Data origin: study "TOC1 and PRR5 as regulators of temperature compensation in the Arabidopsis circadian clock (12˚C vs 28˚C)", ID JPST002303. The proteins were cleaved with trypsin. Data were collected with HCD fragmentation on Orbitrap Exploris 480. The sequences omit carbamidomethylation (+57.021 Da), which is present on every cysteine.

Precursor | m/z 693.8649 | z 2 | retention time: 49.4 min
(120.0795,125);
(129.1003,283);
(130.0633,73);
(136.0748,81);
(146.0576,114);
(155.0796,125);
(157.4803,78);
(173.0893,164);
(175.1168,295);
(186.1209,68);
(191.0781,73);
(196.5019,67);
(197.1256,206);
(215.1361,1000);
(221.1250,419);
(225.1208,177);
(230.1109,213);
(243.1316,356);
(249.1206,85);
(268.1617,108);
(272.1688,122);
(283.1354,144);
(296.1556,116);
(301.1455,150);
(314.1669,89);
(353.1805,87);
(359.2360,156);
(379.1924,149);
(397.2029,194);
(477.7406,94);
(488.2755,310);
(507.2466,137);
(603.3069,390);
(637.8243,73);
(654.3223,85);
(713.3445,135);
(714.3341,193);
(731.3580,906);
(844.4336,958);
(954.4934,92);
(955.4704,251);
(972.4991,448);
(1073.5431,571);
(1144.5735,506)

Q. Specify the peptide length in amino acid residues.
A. Number of residues: 12.

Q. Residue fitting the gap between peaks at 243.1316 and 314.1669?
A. For a gap of 71.0353, the match is alanine (A), with residue mass 71.0371.

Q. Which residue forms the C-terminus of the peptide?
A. It is arginine (R).

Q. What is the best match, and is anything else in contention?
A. ELATQIQDEALR 0.99

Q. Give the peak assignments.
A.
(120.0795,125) ?;
(129.1003,283) ?;
(130.0633,73) ?;
(136.0748,81) ?;
(146.0576,114) ?;
(155.0796,125) AT-H2O internal;
(157.4803,78) ?;
(173.0893,164) AT internal;
(175.1168,295) y_1;
(186.1209,68) ?;
(191.0781,73) ?;
(196.5019,67) ?;
(197.1256,206) ?;
(215.1361,1000) a_2;
(221.1250,419) ?;
(225.1208,177) b_2-H2O;
(230.1109,213) TQ internal;
(243.1316,356) b_2;
(249.1206,85) ?;
(268.1617,108) ?;
(272.1688,122) ?;
(283.1354,144) ATQ-H2O internal;
(296.1556,116) b_3-H2O;
(301.1455,150) ATQ internal;
(314.1669,89) b_3;
(353.1805,87) ?;
(359.2360,156) y_3;
(379.1924,149) ?;
(397.2029,194) b_4-H2O;
(477.7406,94) ?;
(488.2755,310) y_4;
(507.2466,137) ?;
(603.3069,390) y_5;
(637.8243,73) ?;
(654.3223,85) ?;
(713.3445,135) y_6-H2O;
(714.3341,193) y_6-NH3;
(731.3580,906) y_6;
(844.4336,958) y_7;
(954.4934,92) y_8-H2O;
(955.4704,251) y_8-NH3;
(972.4991,448) y_8;
(1073.5431,571) y_9;
(1144.5735,506) y_10

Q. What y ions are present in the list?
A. y1, y3, y4, y5, y6, y7, y8, y9 and y10.

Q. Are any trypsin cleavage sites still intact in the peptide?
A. Missed sites: 0.

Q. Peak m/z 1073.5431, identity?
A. m/z 1073.5431 = y_9; the last 9 residues (TQIQDEALR), charge 1+.